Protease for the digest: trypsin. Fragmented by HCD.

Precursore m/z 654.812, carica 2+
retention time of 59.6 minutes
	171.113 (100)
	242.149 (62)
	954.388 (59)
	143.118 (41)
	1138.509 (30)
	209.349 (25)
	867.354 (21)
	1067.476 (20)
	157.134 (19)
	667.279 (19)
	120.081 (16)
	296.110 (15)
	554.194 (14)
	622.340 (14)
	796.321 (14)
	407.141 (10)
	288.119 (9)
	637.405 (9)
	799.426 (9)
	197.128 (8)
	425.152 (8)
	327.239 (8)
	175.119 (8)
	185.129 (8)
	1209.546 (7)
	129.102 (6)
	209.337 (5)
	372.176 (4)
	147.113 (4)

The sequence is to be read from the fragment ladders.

The precursor's neutral mass is 1307.609 Da, given m/z 654.812 and charge 2+.

We read the y series from the C-terminus, starting from water plus a proton (19.018):
y1 147.113: +128.095 = K
y2 296.110: +148.997 = C(+45.99)
y3 425.152: +129.042 = E
y4 554.194: +129.042 = E
y5 667.279: +113.085 = L/I
y6 796.321: +129.042 = E
y7 867.354: +71.033 = A
y8 954.388: +87.034 = S
y9 1067.476: +113.088 = L/I
y10 1138.509: +71.033 = A
y11 1209.546: +71.037 = A
Remainder from the last y ion to MH+: 99.07 = V

From a start of one proton (1.007), the b ions read from the N-terminal end:
b2 171.113: +170.106 = a gap consistent with A + V, or G + L/I
b3 242.149: +71.036 = A

So the match is VAALSAELEEC(+45.99)K, and its mass works out to 1307.610 Da. Note that the steps do not separate L from I.

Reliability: secure, 99%
Interpreted peaks:
y1-H2O: 129.102
a2: 143.118
y1: 147.113
int AL-CO: 157.134
b2: 171.113
int AL: 185.129
b3: 242.149
int SAE: 288.119
y2: 296.110
int ELE: 372.176
y3-H2O: 407.141
y3: 425.152
y4: 554.194
y5: 667.279
y6: 796.321
y7: 867.354
y8: 954.388
y9: 1067.476
y10: 1138.509
y11: 1209.546